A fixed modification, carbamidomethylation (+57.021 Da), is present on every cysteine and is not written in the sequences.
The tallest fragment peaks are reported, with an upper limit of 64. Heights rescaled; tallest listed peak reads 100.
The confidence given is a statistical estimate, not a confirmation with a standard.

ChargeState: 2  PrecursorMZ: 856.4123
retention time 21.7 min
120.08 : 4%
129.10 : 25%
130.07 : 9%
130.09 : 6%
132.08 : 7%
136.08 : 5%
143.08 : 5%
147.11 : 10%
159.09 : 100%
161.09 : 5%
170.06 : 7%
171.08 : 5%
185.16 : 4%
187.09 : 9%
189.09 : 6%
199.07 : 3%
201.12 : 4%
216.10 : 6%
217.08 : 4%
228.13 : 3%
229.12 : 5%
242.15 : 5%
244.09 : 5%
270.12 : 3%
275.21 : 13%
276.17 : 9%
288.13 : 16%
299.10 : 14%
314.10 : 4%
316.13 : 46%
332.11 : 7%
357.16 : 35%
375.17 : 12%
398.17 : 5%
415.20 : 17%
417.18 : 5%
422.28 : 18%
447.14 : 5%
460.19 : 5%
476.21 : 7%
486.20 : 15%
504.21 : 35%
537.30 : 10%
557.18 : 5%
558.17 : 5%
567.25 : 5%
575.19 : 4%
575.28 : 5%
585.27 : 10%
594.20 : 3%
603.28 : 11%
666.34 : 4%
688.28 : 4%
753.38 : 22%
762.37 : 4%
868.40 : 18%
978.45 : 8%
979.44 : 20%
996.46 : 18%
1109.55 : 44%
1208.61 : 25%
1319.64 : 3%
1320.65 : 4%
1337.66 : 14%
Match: STWEVIQDSEDFKK
How sure: secure
Backbone bonds with an ion: 12 of 13; Measured neutral mass: 1710.810 Da; Residues whose order the peaks leave open: S1-T2
Peak annotations:
  159.09 immonium W
  316.13 internal WE
  1109.55 y9
  504.21 b4
  357.16 b3-H2O
  129.10 y1-H2O
  1208.61 y10
  753.38 y6
  979.44 y8-NH3
  996.46 y8
  422.28 y3
  868.40 y7
  415.20 internal WEV
  288.13 internal TW
  486.20 b4-H2O
  1337.66 y11
  275.21 y2
  375.17 b3
  603.28 b5
  537.30 y4
  147.11 y1
  585.27 b5-H2O
  276.17 internal FK
  978.45 y8-H2O
  476.21 a4
  332.11 internal DSE
  189.09 b2
  130.09 y1-NH3
  229.12 internal EV
  447.14 internal DSED
  575.28 a5
  244.09 internal QD
  161.09 a2
  171.08 b2-H2O
  242.15 internal IQ
  417.18 internal TWE
  120.08 immonium F
  762.37 y12++
  201.12 internal EV-CO
  1320.65 y11-H2O isotope
  314.10 internal DSE-H2O
  666.34 y5
  217.08 internal SE
  199.07 internal SE-H2O
  1319.64 y11-H2O
  270.12 internal TW-H2O

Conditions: Protease for the digest: trypsin. Fragmentation by HCD; spectra measured on Q Exactive.